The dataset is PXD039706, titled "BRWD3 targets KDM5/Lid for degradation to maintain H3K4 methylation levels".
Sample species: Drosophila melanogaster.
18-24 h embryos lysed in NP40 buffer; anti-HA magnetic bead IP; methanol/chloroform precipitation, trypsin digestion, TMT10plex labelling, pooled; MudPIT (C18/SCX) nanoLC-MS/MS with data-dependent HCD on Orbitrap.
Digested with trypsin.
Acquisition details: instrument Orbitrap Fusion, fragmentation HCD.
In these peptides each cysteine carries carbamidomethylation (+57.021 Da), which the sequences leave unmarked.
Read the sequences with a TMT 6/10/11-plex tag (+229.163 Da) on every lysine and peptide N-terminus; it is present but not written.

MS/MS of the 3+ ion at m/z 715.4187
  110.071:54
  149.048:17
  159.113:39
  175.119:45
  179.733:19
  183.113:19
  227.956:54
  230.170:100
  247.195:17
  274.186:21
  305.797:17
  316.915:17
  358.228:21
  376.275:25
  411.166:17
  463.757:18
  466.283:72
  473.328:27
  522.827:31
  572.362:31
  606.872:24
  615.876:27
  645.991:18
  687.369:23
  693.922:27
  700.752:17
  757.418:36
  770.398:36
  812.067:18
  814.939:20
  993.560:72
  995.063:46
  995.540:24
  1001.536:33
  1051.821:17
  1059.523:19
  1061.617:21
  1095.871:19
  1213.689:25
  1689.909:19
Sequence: ATKGDIVSVGLQGGEVR (0.90)
PTMs: only the fixed ones; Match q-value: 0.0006; Protein match: Myosin heavy chain, muscle (Mhc, P05661); Position in protein: 54-70; Protein's organism: Drosophila melanogaster; Neutral mass: 2143.234 Da; Residues the ladder does not order: A1-D5, V9-G10, L11-E15
What each peak is: {"y1": 175.119, "cleaved tag": 230.170, "y2": 274.186, "b5^2+": 466.283, "b6^2+": 522.827, "b7^2+": 572.362, "b8-18^2+": 606.872, "b8^2+": 615.876, "b10^2+": 693.922, "y10": 1001.536, "y12": 1213.689}